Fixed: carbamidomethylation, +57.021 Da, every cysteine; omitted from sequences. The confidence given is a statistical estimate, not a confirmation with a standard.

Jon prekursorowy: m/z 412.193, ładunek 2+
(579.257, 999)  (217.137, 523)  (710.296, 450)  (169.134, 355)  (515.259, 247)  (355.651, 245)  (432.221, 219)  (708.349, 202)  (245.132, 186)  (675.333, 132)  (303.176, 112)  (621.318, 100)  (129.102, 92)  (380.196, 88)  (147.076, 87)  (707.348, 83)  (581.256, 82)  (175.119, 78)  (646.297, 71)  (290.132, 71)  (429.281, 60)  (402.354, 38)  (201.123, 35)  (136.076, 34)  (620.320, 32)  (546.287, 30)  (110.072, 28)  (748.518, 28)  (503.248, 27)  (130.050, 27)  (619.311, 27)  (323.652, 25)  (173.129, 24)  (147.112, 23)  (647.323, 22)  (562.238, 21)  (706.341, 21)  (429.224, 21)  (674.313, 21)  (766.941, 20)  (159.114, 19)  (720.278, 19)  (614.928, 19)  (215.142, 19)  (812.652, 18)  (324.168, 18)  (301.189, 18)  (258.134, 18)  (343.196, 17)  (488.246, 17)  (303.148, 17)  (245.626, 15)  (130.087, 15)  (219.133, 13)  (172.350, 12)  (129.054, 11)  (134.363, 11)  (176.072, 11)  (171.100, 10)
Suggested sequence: LMM(ox)EQR
Conf.: confident
Mods: oxidation on M3; Molecular formula: C32H58N10O11S2; Theoretical neutral mass: 822.3728 Da; Residues whose order the peaks leave open: none
Fragment ions: y1 (175.12) | y2 (303.18) | y3 (432.22) | y4 (579.26) | y4++ (290.13) | y5 (710.30) | y5++ (355.65) | b2 (245.13) | y4-CH4SO (515.26) | y4-CH4SO++ (258.13) | y5-CH4SO (646.30) | y5-CH4SO++ (323.65) | a2 (217.14) | precursor-CH4SO++ (380.20)

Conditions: Sample from Homo sapiens. Fragmentation = HCD.